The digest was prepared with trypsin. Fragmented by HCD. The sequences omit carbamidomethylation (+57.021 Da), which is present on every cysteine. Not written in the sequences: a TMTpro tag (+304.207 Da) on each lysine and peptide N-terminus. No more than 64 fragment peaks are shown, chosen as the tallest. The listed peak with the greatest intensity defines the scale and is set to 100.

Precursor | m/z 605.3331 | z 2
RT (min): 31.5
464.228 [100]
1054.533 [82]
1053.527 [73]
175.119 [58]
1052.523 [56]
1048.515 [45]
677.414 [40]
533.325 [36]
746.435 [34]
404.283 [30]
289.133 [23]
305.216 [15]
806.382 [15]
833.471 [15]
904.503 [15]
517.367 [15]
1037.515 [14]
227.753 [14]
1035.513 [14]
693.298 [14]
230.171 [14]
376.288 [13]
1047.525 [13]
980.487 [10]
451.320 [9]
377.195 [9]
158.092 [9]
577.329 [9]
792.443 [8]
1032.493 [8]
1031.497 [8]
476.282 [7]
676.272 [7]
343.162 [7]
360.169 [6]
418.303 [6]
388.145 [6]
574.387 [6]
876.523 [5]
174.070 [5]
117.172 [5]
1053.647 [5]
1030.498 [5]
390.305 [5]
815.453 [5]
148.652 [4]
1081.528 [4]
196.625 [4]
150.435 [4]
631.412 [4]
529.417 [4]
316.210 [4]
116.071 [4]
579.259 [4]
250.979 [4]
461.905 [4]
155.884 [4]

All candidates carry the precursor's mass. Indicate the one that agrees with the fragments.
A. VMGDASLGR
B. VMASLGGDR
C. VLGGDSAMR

C = VLGGDSAMR. Tally of matched b and y ions: 3 for A, 3 for B and 13 for C.

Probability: 99%
Labelled peaks:
175.119  y1
377.195  y3
464.228  y4
579.259  y5
693.298  y7
806.382  y8
404.283  b1
517.367  b2
574.387  b3
631.412  b4
746.435  b5
833.471  b6
904.503  b7
158.092  y1-NH3
289.133  y2-NH3
360.169  y3-NH3
676.272  y7-NH3
815.453  b6-H2O
376.288  a1
343.162  LGGD internal
305.216  tag ion